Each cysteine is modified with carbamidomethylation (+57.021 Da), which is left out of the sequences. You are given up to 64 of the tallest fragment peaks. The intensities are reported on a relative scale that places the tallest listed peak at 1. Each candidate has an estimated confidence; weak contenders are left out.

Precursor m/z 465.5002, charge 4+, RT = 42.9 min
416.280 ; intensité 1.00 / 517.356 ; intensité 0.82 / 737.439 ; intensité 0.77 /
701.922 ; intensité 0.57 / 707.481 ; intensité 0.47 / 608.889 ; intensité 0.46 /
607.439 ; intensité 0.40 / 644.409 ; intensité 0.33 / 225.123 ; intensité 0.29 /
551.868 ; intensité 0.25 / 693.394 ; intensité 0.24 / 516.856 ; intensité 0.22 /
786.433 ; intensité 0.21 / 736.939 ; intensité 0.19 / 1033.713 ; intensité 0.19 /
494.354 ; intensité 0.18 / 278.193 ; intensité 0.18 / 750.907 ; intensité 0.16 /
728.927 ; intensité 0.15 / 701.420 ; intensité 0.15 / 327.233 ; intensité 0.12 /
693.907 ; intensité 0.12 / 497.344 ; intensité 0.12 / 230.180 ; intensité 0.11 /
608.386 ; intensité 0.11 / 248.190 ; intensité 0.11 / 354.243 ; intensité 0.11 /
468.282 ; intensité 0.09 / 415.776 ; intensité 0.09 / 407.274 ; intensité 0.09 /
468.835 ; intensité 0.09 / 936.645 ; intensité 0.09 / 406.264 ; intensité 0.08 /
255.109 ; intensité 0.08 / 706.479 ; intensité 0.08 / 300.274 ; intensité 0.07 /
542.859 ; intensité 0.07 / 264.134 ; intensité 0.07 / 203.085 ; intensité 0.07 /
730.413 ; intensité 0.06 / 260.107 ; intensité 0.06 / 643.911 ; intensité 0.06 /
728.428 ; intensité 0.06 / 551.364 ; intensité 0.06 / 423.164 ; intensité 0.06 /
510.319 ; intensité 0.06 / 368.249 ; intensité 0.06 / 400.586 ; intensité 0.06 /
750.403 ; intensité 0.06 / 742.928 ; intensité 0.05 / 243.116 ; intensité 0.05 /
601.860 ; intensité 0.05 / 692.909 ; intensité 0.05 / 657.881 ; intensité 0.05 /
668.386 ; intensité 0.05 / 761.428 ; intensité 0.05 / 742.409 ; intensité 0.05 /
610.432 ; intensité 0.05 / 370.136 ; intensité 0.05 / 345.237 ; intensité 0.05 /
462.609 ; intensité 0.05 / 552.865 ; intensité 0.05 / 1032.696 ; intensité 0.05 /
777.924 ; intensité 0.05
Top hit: VGMADANS(ph)PPK(+4)PLSK(+4)PR(+6) - 0.99
Modifications: phosphorylation on S8, a SILAC label on K11, a SILAC label on K15 and a heavy SILAC label on R17; Elemental formula: C70[13C]6H122[2H]8N23O26PS; Precursor mass error: -0.1 ppm; Bonds covered: 10 of 16; Protein match: DNA (cytosine-5)-methyltransferase 1 (DNMT1, P26358)
Ions assigned: y2 at 278.193, y4 at 497.344, y5 at 610.432, y6 at 707.481, y6++ at 354.243, y8 at 936.645, y8++ at 468.835, y9 at 1033.713, y9++ at 517.356, y9+++ at 345.237, y11++ at 657.881, y12++ at 693.394, y13++ at 750.907, y14++ at 786.433, y10-H3PO4++ at 551.868, y11-H3PO4++ at 608.889, y12-H3PO4++ at 644.409, y13-H3PO4++ at 701.922, y14-H3PO4++ at 737.439, y14-NH3++ at 777.924, b15-H3PO4++ at 742.409, internal-MA at 203.085, internal-PK(+4) at 230.180, internal-GMA at 260.107, internal-PPK(+4) at 327.233

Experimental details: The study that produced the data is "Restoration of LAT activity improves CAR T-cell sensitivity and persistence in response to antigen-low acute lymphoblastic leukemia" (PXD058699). Source species: Homo sapiens. The sample: strain: Jurkat (CD22BBz CAR clone) co-incubated with NALM6; material: cells; time: 15 min co-incubation; extract: phosphopeptides (TiO2 and Fe-NTA enrichment); fraction: high pH fraction 5. Cleavage enzyme: trypsin. MS2 spectra: HCD, acquired on Q Exactive HF-X.